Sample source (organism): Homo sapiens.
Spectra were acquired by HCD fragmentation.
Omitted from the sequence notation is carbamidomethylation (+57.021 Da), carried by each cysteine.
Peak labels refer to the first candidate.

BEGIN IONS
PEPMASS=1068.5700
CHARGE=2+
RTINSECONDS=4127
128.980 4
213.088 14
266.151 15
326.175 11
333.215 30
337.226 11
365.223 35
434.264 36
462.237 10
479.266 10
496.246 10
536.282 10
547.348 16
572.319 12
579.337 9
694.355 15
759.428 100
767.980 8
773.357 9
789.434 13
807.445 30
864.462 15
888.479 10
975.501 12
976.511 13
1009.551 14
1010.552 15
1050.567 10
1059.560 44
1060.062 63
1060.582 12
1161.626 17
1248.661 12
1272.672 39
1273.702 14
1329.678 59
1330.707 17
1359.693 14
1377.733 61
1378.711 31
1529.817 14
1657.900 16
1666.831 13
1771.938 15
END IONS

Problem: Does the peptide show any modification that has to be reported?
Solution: No, none to report.

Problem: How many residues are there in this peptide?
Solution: 22 residues in total.

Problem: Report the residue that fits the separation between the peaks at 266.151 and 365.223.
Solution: The peaks are 99.072 apart, matching valine (V) with residue mass 99.068.

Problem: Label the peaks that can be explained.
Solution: y3 +SVK (333.215) | y4 +T (434.264) | y5 +L (547.348) | y7 +PD (759.428) | y8 +E (888.479) | y9 +S (975.501) | y12 +PSI (1272.672) | y13 +G (1329.678) | y15 +SL (1529.817) | y17 +GA (1657.900) | y18 +N (1771.938) | b3 +PPA (266.151) | b4 +V (365.223) | b5 +N (479.266) | b6 +G (536.282) | b8 +AS (694.355) | b9 +L (807.445) | b10 +G (864.462) | b13 +PSI (1161.626) | b14 +S (1248.661) | b15 +E (1377.733) | b5-NH3 (462.237) | b9-H2O (789.434) | b15-H2O (1359.693) | a4 (337.226) | precursor-H2O²⁺ (1059.560) | precursor-NH3²⁺ (1060.062) | int PD (213.088) | int PDL (326.175) | y9 M+1 (976.511)

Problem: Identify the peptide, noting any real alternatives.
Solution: PPAVNGASLGPSISEPDLTSVK
P(correct): 99%

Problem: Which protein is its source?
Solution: Tyrosine-protein phosphatase non-receptor type 14 (PTPN14, Q15678), residues 796 to 817.

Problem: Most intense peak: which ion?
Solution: m/z 759.428 is identified as y7, representing the last 7 residues (PDLTSVK), charge 1+.

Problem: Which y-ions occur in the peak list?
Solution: y3, y4, y5, y7, y8, y9, y12, y13, y15, y17 and y18.